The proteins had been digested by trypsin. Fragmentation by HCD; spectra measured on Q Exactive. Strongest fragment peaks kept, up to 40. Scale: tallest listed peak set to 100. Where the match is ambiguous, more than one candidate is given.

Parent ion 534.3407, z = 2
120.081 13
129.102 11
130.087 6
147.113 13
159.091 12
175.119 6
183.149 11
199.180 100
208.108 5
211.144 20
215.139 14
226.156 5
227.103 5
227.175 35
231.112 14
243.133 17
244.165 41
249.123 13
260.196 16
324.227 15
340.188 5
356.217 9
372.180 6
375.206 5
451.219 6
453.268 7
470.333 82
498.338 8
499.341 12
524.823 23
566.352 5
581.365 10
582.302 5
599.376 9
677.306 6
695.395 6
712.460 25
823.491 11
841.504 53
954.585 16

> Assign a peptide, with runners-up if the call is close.
ILELEPLLK
Probability correct: 0.99
Alternatives: n/a

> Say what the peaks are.
a2 at 199.18, y4 at 470.33, y7 at 841.50, b2 at 227.18, y6 at 712.46, PL internal at 211.14, LE internal at 243.13, y2 at 260.20, y8 at 954.59, PLL internal at 324.23, LE-CO internal at 215.14, y1 at 147.11, y7-H2O at 823.49, PL-CO internal at 183.15, y1-H2O at 129.10, y5-H2O at 581.37, b3 at 356.22, y5 at 599.38, LEPL internal at 453.27, b6 at 695.40, y1-NH3 at 130.09, EP internal at 227.10, LEP internal at 340.19

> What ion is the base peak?
Peak m/z 199.180 -> a2: the first 2 residues (IL), charge 1+, minus CO.

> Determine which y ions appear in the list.
y1, y2, y4, y5, y6, y7 and y8.

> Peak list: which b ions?
b2, b3 and b6.